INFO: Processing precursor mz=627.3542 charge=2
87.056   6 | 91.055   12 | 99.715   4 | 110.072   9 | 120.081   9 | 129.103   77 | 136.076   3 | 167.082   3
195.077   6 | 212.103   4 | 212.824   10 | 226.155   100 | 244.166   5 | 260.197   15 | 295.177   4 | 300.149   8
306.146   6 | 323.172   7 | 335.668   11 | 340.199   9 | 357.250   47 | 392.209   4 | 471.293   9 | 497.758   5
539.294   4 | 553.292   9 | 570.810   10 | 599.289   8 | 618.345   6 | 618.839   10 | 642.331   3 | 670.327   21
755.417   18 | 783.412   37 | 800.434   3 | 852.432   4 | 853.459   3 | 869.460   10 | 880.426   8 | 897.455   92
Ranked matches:
1. REANQAINPKL, probability 0.99
Theoretical neutral mass: 1252.6888 Da
Intensity explained: 71%
Backbone bonds with an ion: 5 of 10
Taxon: Homo sapiens
Observed mass: 1252.694 Da
Annotated peaks:
226.155	int PK
897.455	b8
357.250	y3
783.412	b7
670.327	b6
755.417	a7
260.197	y2
335.668	b6++
869.460	a8
618.839	p-NH3++
553.292	b10-NH3++
340.199	int NPK
471.293	y4
880.426	b8-NH3
599.289	b5
300.149	b5++
618.345	p-H2O++
87.056	N immonium
497.758	b9++
392.209	b7++
212.103	int NP
642.331	a6

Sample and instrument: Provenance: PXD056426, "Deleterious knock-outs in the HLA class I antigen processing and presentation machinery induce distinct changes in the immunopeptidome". The biological source of the sample is Homo sapiens. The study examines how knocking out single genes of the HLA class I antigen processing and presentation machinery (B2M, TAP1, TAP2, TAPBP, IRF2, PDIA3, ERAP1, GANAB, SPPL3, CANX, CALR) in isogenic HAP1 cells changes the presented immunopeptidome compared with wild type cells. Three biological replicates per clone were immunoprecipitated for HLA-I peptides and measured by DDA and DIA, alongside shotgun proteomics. Conditions of this sample: strain: HAP1; material: cultured cells; extract: HLA class I immunopeptides (W6/32 immunoprecipitation). Enzyme field: none; sample not digested. The fragmentation method was HCD, and the measurements were made on Q Exactive HF.